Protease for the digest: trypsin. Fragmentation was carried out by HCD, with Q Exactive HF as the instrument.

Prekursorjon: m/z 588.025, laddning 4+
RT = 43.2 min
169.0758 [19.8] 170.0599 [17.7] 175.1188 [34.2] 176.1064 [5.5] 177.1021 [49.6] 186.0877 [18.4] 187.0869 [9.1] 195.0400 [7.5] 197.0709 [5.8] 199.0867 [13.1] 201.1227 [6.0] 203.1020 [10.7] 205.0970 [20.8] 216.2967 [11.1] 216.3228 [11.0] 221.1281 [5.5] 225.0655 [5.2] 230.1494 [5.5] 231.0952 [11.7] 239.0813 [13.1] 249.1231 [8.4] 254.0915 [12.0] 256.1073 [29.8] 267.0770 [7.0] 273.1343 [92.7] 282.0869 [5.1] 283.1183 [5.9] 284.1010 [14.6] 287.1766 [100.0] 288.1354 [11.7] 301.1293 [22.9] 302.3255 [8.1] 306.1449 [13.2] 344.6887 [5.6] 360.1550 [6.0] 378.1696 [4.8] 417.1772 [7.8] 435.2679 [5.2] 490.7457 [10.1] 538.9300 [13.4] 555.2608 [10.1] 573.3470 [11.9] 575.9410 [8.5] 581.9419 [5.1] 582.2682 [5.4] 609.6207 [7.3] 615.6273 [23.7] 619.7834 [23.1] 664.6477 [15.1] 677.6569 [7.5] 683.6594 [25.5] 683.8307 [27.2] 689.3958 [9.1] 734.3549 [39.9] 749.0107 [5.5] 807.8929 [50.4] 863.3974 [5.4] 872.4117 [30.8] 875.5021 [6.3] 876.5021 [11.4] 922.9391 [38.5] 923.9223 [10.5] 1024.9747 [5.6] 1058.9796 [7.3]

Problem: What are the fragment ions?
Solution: 175.1188: y1 +R, 573.3470: y4 +LRE, 287.1766: y4(2+), 344.6887: y5(2+) +D, 490.7457: y7(2+) +YE, 555.2608: y8(2+) +E, 619.7834: y9(2+) +E, 683.8307: y10(2+) +K, 734.3549: y11(2+) +T, 807.8929: y12(2+) +F, 538.9300: y12(3+), 872.4117: y13(2+) +E, 581.9419: y13(3+), 922.9391: y14(2+) +T, 615.6273: y14(3+), 664.6477: y15(3+) +F, 1024.9747: y16(2+) +G, 683.6594: y16(3+), 301.1293: b2 +NW, 863.3974: y13-18(2+), 283.1183: b2-18, 284.1010: b2-17, 273.1343: a2, 177.1021: GF-28 internal, 203.1020: TE-28 internal, 205.0970: GF internal, 221.1281: FT-28 internal, 230.1494: TK internal, 231.0952: TE internal, 249.1231: FT internal, 288.1354: GFT-18 internal, 306.1449: GFT internal

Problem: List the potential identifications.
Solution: NWGFTEFTKEEYEDLRER, 0.99